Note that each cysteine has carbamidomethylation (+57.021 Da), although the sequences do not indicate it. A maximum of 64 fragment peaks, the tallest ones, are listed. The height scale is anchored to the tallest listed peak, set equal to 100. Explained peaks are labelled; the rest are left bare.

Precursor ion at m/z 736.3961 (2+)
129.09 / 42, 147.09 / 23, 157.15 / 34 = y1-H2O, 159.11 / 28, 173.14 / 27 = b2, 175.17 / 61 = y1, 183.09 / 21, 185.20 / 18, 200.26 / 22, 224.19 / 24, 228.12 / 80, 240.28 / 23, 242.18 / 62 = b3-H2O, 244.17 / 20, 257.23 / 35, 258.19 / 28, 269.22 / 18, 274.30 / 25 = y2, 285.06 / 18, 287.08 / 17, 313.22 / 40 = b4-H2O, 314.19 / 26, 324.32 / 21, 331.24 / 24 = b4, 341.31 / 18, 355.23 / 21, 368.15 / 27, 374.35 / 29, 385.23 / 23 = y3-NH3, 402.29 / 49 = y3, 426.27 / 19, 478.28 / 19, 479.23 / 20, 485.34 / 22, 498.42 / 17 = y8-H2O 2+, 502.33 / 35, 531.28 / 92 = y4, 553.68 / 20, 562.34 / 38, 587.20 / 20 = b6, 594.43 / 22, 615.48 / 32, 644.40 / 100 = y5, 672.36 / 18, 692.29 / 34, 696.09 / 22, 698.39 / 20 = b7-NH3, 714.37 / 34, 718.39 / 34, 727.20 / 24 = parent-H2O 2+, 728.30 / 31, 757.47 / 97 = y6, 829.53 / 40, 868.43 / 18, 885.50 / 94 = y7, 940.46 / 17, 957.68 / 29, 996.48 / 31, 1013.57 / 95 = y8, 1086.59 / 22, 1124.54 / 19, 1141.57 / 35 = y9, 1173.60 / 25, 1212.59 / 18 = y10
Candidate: ATSAQQQLLEQVR
Reliability: near certain, 99%
Modifications: none
Chemical formula: C61H106N20O22
Calculated monoisotopic mass: 1470.7791 Da
Error: -1.0 ppm
Bonds covered: 11 of 12
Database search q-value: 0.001
Observed mass: 1470.778 Da
Cleavage: one end was not made by the enzyme
Order not fixed by the main ion series: A1-T2

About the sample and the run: Proteolytic enzyme: trypsin. Tandem mass spectra were obtained on Orbitrap Fusion Lumos. Fragment masses are of low resolution, good to about 0.5 m/z.